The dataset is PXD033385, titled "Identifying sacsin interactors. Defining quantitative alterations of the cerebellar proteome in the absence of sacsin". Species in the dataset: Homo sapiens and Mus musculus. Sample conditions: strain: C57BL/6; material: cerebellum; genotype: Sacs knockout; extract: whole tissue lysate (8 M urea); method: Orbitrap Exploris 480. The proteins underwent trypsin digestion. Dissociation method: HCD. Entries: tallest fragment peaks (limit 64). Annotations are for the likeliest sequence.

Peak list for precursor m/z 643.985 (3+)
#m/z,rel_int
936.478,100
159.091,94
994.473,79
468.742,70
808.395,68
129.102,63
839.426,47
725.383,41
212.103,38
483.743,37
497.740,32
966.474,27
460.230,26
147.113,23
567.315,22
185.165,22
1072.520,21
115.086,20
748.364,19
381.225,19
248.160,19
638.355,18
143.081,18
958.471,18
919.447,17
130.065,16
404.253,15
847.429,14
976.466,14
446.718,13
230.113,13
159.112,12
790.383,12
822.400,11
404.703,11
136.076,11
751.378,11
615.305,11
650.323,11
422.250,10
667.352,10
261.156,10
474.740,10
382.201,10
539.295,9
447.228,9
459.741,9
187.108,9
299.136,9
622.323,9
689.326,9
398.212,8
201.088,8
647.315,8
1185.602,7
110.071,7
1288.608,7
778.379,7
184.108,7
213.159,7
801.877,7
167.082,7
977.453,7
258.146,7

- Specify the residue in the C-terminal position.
  Lysine, written K.

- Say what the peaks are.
  imm H 110.071
y(1)-H2O 129.102
imm Y 136.076
y(1) 147.113
imm W 159.091
internal-PN-CO 184.108
internal-AE 201.088
internal-PN 212.103
y(2) 248.160
internal-GVT 258.146
internal-PNS 299.136
y(4) 404.253
b(8)^2 404.703
b(4) 422.250
y(9)-H2O^2 459.741
y(9)-NH3^2 460.230
y(9)^2 468.742
b(9)^2 497.740
y(5) 567.315
y(6) 638.355
y(7) 725.383
b(7) 751.378
b(8)-H2O 790.383
b(8) 808.395
y(8)-NH3 822.400
y(8) 839.426
y(9)-NH3 919.447
y(9) 936.478
a(9) 966.474
b(9)-H2O 976.466
b(9)-NH3 977.453
b(9) 994.473

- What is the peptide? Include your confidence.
  #1 KGVHAEEGWPNSAYGVTK, probability 99%

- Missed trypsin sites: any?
  1 missed: after K1.

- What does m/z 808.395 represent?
  Peak m/z 808.395 -> b(8): the first 8 residues (KGVHAEEG), charge 1+.